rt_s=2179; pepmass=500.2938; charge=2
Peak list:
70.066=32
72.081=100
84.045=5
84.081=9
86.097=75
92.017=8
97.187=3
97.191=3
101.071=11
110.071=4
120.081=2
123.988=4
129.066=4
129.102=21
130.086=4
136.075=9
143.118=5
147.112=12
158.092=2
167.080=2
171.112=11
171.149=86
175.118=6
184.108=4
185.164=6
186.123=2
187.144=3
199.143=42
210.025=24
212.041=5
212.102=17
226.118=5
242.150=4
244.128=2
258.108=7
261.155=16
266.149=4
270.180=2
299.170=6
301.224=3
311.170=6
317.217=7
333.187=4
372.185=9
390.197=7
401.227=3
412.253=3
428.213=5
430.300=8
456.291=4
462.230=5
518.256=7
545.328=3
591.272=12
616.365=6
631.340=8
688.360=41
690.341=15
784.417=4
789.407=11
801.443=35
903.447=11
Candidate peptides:
  VVIGLQENK [0.99]
PTMs: none
Theoretical neutral mass: 998.5760 Da
Share of listed intensity explained: 69%
Species: Bos taurus
Residues the ladder does not order: none
Peak annotations:
* 72.081 = imm V
* 171.149 = a2
* 86.097 = imm L/I
* 199.143 = b2
* 688.360 = y6
* 801.443 = y7
* 129.102 = y1-H2O
* 261.155 = y2
* 147.112 = y1
* 101.071 = imm Q
* 171.112 = int. IG
* 84.081 = imm K-NH3
* 372.185 = y3-H2O
* 631.340 = y5
* 518.256 = y4
* 390.197 = y3
* 258.108 = int. QE
* 299.170 = int. GLQ
* 428.213 = int. GLQE
* 143.118 = int. IG-CO
* 84.045 = imm E-H2O
* 130.086 = y1-NH3
* 784.417 = y7-NH3
* 242.150 = int. LQ
* 401.227 = y7++
* 412.253 = int. IGLQ
* 244.128 = y2-NH3
* 270.180 = int. VIG

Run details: Organism: Bos taurus. Sample details: strain: TBL20 (BL20 infected with Theileria annulata Hissar); material: extracellular vesicles from culture supernatant; treatment: Theileria annulata infection; time: 12 hours conditioning; medium: RPMI with 20% EV-depleted fetal calf serum; extract: ultracentrifugation EV pellet, tryptic digest. Proteins were digested with trypsin. Mass spectrometer: Q Exactive.